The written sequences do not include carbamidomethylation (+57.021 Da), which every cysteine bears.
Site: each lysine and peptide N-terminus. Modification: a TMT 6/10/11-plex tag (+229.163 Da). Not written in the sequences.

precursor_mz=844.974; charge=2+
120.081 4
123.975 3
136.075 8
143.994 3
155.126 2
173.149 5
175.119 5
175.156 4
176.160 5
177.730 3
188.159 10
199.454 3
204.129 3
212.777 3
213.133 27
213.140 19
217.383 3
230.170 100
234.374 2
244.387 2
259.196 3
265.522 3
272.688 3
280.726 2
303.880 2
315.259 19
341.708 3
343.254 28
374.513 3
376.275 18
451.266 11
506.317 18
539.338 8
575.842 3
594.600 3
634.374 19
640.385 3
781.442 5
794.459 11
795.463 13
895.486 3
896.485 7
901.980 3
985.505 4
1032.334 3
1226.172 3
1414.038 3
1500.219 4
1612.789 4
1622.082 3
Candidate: LYQFNPGTYK
Estimated probability: 0.99
Intensity explained: 57%; Backbone bonds with an ion: 8 of 9
Peak labels: 230.170 -> tag ion, 343.254 -> b1, 634.374 -> b3, 315.259 -> a1, 506.317 -> b2, 376.275 -> y1, 794.459 -> y5, 136.075 -> imm Y, 539.338 -> y2, 781.442 -> b4, 120.081 -> imm F, 640.385 -> y3, 895.486 -> b5

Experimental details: Digested with trypsin. The instrument in this experiment was Q Exactive HF. Fragment peaks have been charge-reduced to 1+ wherever their charge could be determined.